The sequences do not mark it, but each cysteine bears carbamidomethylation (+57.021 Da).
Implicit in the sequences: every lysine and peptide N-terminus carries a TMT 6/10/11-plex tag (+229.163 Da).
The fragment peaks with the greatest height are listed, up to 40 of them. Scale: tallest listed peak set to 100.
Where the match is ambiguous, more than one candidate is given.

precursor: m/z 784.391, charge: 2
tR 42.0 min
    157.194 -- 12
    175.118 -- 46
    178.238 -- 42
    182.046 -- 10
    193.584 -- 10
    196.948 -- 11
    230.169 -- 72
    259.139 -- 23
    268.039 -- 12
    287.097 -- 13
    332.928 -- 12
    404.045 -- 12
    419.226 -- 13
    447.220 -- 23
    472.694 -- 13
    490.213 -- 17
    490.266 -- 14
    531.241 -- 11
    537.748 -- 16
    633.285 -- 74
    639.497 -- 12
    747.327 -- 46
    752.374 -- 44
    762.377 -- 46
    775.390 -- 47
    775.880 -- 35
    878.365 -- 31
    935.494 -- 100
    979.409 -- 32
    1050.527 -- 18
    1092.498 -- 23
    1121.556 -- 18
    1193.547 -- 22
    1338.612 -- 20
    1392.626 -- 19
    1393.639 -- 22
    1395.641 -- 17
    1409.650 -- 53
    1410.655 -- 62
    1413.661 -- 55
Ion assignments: 175.118 is y1+, 935.494 is y8+, 1050.527 is y9+, 1121.556 is y10+, 447.220 is b2+, 633.285 is b4+, 747.327 is b5+, 878.365 is b6+, 979.409 is b7+, 1092.498 is b8+, 1193.547 is b9+, 259.139 is y2-NH3+, 419.226 is a2+, 490.266 is a3+, 775.390 is precursor-H2O++, 775.880 is precursor-NH3++, 230.169 is tag ion
Possible peptides:
* GCADNMTLTVTR 0.99
PTMs: only the fixed ones
Theoretical neutral mass: 1566.7697 Da
Intensity explained: 54%
Protein match: PDZ and LIM domain 1 (PDLIM1, A0ABI7XWP8)
Precursor neutral mass: 1566.767 Da
Stretches of unproven order: G1-C2, V10-T11

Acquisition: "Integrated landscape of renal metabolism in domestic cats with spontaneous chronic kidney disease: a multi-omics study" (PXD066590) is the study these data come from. Species of origin: Felis catus. Sample details: material: kidney medulla. The proteins underwent trypsin digestion. Instrument: Orbitrap Fusion Lumos.